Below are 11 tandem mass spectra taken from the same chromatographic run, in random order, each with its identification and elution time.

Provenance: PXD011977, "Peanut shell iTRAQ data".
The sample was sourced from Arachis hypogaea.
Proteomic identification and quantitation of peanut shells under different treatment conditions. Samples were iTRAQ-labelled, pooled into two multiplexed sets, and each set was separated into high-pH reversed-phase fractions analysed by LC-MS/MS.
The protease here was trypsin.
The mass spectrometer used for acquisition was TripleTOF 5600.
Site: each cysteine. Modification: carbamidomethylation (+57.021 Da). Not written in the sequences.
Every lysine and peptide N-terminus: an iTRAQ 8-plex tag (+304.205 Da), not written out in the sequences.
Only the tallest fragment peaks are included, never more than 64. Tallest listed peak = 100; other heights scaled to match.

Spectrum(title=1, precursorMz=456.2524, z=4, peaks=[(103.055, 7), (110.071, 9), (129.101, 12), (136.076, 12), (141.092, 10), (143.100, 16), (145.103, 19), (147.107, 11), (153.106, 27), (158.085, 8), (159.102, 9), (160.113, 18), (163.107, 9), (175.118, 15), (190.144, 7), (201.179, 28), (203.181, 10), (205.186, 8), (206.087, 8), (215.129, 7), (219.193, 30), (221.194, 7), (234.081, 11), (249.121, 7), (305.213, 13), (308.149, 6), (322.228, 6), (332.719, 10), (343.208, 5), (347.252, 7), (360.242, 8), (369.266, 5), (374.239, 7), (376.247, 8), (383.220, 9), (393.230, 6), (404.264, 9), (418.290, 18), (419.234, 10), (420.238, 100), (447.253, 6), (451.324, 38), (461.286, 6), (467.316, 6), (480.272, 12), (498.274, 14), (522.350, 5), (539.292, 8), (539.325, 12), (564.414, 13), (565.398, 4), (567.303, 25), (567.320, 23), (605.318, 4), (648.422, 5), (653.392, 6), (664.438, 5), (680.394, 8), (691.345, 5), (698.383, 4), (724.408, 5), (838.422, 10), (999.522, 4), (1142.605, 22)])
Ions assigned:
175.12: y1 +R
664.44: y3 +GK
332.72: y3^2
498.27: y6^2 +ESD
1142.61: y7 +F
419.23: y8^3 +L
420.24: b1 +D
567.30: b2 +F
680.39: b3 +L
305.21: cleaved tag
Potential peptides:
  DFLFESDGKR 99%
Recorded at 19.6 min

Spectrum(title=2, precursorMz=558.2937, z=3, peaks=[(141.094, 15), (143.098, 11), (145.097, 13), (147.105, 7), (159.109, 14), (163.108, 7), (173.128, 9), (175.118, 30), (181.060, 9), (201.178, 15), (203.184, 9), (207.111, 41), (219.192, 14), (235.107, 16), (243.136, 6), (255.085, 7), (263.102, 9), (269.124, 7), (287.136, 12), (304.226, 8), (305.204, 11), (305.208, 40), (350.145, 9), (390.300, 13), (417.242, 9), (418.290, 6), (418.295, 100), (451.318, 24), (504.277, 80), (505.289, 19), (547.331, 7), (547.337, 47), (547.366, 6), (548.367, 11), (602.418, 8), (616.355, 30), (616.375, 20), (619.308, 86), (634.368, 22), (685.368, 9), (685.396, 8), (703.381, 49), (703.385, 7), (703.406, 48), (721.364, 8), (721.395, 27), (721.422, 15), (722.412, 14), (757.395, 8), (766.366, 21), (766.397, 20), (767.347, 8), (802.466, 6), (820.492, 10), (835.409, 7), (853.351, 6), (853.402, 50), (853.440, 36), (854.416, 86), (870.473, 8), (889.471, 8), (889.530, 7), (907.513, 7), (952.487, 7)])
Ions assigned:
175.12: y1 +R
417.24: y3 +LE
504.28: y4 +S
619.31: y5 +D
766.37: y6 +F
853.40: y7 +S
952.49: y8 +V
418.30: b1 +I
547.34: b2 +E
634.37: b3 +S
721.40: b4 +S
907.51: b6 +VS
287.14: y2-NH3
835.41: y7-H2O
616.36: b3-H2O
703.39: b4-H2O
802.47: b5-H2O
390.30: a1
207.11: internal SF-CO
235.11: internal SF
263.10: internal FD
Potential peptides:
  IESSVSFDSLER 99%
Recorded at 29.9 min

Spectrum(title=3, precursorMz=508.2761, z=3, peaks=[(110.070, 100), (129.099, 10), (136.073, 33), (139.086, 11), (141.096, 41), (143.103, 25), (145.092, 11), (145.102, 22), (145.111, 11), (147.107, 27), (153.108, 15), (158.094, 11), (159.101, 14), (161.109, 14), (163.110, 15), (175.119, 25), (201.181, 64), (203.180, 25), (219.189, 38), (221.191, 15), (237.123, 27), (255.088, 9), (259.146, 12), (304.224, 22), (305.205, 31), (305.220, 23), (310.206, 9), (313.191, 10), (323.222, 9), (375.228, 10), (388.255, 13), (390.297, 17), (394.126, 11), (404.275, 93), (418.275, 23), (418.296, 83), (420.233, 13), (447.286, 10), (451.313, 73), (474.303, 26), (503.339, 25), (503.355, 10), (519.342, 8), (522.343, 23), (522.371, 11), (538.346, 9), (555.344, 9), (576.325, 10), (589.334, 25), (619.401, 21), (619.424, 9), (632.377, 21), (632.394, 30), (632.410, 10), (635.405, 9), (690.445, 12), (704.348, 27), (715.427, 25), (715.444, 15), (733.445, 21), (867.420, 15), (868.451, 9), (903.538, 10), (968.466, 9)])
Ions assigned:
175.12: y1 +R
474.30: y4 +VVT
589.33: y5 +D
867.42: y7 +YD
968.47: y8 +T
418.30: b1 +L
158.09: y1-NH3
390.30: a1
394.13: internal YDD
110.07: imm. H
136.07: imm. Y
Potential peptides:
  LHTYDDVVTR 99%
Recorded at 11.7 min

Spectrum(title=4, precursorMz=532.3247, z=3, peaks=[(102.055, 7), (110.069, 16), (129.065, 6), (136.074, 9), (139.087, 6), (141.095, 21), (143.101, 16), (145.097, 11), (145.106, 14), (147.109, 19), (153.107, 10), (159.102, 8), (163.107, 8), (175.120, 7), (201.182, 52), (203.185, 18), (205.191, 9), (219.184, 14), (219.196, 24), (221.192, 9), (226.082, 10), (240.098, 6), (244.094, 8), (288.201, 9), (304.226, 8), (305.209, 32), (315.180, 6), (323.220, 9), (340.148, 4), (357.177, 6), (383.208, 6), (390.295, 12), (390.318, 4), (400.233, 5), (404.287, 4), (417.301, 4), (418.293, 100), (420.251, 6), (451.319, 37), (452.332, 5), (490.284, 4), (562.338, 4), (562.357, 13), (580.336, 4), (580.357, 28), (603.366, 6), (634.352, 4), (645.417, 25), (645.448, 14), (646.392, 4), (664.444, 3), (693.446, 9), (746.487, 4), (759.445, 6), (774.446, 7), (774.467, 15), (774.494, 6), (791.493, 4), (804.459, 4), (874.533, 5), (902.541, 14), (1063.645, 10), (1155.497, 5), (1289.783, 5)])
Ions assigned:
451.32: y1 +K
580.36: y2 +E
693.45: y3 +L
418.29: b1 +I
645.42: b3 +IN
774.47: b4 +E
902.54: b5 +Q
562.36: y2-H2O
580.34: y7-H2O^2
390.30: a1
874.53: a5
357.18: internal INE
102.06: imm. E
Potential peptides:
  IINEQLEK 99%
Recorded at 18.8 min

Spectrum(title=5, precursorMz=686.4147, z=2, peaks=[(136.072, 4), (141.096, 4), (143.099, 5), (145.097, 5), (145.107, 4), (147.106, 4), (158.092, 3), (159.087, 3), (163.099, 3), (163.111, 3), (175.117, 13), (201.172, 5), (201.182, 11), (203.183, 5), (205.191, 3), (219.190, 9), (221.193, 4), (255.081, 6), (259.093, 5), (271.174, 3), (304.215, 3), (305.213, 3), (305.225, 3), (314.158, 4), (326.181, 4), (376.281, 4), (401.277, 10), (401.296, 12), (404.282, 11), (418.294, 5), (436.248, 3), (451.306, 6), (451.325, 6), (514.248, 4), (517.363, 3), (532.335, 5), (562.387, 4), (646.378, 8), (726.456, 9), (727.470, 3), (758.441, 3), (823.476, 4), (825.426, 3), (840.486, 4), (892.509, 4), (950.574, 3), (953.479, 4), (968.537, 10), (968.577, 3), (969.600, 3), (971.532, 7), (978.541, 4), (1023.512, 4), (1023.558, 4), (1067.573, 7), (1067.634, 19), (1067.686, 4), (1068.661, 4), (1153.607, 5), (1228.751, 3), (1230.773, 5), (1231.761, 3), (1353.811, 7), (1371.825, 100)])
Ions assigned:
175.12: y1 +R
401.28: y3 +LL
726.46: y6 +PLD
840.49: y7 +N
968.54: y8 +Q
404.28: b1 +V
532.34: b2 +Q
646.38: b3 +N
971.53: b6 +PLD
158.09: y1-NH3
271.17: y2-NH3
823.48: y7-NH3
1067.57: b7-NH3
376.28: a1
Potential peptides:
  VQNPLDLLR 99%
Recorded at 39.1 min

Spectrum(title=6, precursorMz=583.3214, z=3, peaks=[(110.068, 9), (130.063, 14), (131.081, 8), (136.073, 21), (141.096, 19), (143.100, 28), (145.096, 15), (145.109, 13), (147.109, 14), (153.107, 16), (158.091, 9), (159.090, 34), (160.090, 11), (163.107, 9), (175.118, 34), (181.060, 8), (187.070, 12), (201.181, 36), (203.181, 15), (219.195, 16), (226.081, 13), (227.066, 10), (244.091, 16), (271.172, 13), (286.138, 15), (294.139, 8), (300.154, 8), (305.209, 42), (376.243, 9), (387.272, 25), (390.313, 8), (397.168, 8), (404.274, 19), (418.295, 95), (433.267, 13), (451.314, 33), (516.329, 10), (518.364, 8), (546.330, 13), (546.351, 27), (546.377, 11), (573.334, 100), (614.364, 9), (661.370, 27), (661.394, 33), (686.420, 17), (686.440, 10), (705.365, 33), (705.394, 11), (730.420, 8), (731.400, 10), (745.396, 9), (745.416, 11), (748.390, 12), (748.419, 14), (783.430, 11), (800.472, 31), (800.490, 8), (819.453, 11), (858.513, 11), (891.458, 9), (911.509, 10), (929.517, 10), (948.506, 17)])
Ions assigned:
175.12: y1 +R
387.27: y3 +VL
573.33: y5 +GE
686.42: y6 +L
800.47: y7 +N
929.52: y8 +E
418.30: b1 +I
546.35: b2 +Q
661.39: b3 +D
748.42: b4 +S
819.45: b5 +A
948.51: b6 +E
158.09: y1-NH3
271.17: y2-NH3
783.43: y7-NH3
911.51: y8-H2O
731.40: b4-NH3
518.36: a2
187.07: internal GE
244.09: internal QD
286.14: internal GEV
300.15: internal LGE
Potential peptides:
  IQDSAENLGEVLR 99%
Recorded at 32.9 min

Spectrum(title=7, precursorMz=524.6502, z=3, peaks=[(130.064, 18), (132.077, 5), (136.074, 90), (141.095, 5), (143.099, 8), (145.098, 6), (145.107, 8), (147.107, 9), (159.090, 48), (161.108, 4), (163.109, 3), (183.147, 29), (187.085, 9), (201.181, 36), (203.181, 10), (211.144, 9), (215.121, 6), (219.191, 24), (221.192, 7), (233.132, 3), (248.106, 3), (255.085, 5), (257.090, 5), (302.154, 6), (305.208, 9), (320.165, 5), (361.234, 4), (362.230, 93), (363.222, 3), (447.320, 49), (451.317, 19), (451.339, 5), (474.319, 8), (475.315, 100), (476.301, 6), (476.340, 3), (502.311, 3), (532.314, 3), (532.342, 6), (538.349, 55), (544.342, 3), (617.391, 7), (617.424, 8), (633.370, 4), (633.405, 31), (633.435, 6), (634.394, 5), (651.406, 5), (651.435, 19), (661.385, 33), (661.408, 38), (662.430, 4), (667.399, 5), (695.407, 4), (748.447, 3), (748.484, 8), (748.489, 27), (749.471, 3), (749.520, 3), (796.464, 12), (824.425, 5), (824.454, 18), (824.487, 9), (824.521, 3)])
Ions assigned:
451.32: y1 +K
538.35: y2 +S
651.44: y3 +L
748.49: y4 +P
362.23: b1 +G
475.32: b2 +L
661.41: b3 +W
824.45: b4 +Y
633.44: y3-H2O
447.32: a2
633.41: a3
796.46: a4
183.15: internal PL-CO
211.14: internal PL
136.07: imm. Y
159.09: imm. W
Potential peptides:
  GLWYPLSK 99%
Recorded at 33.8 min

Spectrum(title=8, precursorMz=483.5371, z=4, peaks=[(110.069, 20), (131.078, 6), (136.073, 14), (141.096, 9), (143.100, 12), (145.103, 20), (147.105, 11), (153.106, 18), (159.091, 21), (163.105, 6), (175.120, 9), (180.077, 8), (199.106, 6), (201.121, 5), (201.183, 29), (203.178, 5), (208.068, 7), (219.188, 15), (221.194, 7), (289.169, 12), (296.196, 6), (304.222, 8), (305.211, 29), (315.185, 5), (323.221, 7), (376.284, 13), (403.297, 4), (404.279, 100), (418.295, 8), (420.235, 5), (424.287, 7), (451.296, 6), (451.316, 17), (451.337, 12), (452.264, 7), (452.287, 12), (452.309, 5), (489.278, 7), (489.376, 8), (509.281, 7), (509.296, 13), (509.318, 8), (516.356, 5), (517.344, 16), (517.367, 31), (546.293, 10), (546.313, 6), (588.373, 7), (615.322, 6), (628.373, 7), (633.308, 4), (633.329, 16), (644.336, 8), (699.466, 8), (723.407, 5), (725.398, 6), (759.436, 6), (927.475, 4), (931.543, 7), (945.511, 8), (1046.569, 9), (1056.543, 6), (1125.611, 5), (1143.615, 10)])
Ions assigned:
451.32: y1 +K
588.37: y2 +H
759.44: y4 +GN
945.51: y5 +W
1046.57: y6 +T
1143.62: y7 +P
404.28: b1 +V
517.37: b2 +L
1125.61: y7-H2O
699.47: b4-H2O
376.28: a1
110.07: imm. H
159.09: imm. W
305.21: cleaved tag
Potential peptides:
  VLISAPTWGNHK 99%
Recorded at 24.1 min

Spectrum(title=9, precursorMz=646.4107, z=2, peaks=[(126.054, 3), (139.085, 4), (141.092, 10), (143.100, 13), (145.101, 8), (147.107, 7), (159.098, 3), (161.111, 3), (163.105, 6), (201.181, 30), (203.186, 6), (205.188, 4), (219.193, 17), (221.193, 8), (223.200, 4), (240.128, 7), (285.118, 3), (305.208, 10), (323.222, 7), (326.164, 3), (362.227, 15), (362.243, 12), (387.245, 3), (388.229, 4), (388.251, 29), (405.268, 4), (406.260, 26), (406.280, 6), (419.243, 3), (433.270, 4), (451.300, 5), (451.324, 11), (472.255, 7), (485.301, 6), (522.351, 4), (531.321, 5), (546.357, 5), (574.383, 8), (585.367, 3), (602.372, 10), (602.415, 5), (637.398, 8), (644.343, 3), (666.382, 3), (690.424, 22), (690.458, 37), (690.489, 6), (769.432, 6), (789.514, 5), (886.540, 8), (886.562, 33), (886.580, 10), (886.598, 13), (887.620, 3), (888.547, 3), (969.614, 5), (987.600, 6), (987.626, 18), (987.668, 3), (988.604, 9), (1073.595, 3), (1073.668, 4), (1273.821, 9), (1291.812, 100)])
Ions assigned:
451.32: y1 +K
522.35: y2 +A
690.46: y4 +PA
789.51: y5 +V
886.56: y6 +P
406.26: b1 +T
602.37: b3 +PV
485.30: b2-H2O
574.38: a3
637.40: precursor-H2O^2
1291.81: precursor
Potential peptides:
  TPVPAAK 98%
Recorded at 5.4 min

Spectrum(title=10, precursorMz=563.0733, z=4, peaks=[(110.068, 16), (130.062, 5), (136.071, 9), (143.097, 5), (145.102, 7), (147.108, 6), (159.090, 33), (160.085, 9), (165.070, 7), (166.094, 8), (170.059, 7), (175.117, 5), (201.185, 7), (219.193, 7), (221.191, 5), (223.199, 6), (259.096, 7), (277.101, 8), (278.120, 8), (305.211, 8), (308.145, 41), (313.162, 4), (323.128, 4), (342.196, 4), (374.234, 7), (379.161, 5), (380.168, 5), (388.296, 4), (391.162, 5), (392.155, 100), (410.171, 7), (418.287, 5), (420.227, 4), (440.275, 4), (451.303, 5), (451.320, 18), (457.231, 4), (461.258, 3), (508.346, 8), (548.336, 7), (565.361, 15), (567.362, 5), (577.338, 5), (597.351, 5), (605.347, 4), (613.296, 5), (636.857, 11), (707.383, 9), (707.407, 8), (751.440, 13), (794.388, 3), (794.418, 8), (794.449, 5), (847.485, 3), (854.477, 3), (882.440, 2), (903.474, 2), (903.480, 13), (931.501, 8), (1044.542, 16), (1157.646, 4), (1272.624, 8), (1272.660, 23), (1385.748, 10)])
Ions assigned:
451.32: y1 +K
565.36: y2 +N
751.44: y3 +W
707.38: b4
794.42: b5 +S
1044.54: b7 +HL
1157.65: b8 +L
1272.66: b9 +D
1385.75: b10 +L
548.34: y2-NH3
847.49: y4-NH3
461.26: b2-H2O
457.23: b6-H2O^2
159.09: imm. W
305.21: cleaved tag
Potential peptides:
  SSLDSHLLDLLWNK 99%
Recorded at 51.7 min

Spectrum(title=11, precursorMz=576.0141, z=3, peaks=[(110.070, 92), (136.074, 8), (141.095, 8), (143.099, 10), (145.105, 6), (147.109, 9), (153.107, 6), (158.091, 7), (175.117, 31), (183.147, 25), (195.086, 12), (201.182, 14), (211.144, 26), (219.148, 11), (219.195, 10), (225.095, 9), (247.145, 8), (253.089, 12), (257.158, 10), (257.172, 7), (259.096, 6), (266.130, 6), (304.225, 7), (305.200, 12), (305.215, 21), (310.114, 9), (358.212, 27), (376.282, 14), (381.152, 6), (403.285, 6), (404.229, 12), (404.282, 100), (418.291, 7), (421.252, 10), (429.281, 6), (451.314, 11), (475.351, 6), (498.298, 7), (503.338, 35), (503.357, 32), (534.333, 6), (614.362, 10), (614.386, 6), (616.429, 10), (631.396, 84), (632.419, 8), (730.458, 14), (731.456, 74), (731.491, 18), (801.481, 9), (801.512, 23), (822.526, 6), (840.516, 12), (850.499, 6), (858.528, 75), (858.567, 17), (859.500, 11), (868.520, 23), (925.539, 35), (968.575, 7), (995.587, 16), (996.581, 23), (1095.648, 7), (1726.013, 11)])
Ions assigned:
175.12: y1 +R
421.25: y3 +FV
534.33: y4 +I
631.40: y5 +P
730.46: y6 +V
801.51: y7 +A
858.53: y8 +G
995.59: y9 +H
498.30: y9^2
404.28: b1 +V
503.36: b2 +V
616.43: b3 +I
731.46: b4 +D
868.52: b5 +H
925.54: b6 +G
996.58: b7 +A
1095.65: b8 +V
158.09: y1-NH3
257.16: y2-NH3
404.23: y3-NH3
614.36: y5-NH3
850.50: b5-H2O
376.28: a1
475.35: a2
195.09: internal HG
211.14: internal PI
219.15: internal FV-CO
247.15: internal FV
310.11: internal DHG
358.21: internal PIF
381.15: internal DHGA
110.07: imm. H
305.22: cleaved tag
Potential peptides:
  VVIDHGAVPIFVR 99%
Recorded at 30.4 min